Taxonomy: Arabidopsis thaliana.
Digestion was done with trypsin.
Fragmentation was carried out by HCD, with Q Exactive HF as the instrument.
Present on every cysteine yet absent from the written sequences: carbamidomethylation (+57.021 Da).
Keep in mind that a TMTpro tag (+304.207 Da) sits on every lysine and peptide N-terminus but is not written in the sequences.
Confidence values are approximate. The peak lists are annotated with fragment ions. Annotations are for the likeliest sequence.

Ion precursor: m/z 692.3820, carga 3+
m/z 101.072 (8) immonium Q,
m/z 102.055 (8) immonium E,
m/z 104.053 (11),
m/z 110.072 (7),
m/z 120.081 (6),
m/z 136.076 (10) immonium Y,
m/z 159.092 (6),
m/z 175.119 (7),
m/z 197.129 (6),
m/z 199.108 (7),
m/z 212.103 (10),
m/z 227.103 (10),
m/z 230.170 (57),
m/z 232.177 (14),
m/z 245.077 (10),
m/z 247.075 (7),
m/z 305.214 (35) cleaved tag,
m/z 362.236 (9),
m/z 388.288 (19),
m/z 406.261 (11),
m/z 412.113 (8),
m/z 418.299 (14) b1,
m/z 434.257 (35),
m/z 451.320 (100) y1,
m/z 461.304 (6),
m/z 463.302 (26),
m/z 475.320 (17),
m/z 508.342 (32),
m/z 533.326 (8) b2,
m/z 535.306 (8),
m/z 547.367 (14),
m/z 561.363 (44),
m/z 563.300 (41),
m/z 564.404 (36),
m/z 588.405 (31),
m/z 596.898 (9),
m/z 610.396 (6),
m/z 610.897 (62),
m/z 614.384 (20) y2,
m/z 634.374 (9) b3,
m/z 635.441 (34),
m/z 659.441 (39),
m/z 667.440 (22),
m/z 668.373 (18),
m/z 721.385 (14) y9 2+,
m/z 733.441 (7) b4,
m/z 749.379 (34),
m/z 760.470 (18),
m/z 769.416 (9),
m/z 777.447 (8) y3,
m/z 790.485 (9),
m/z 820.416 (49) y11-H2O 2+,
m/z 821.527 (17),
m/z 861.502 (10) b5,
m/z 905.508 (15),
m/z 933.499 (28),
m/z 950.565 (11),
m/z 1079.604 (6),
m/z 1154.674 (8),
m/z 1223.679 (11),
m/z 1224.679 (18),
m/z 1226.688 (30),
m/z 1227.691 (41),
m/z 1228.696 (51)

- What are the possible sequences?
  IN[Deamidated]TVQPNPEYYK
Reliability: 99%
Could also be: n/a

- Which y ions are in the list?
  y1, y2, y3 and y9.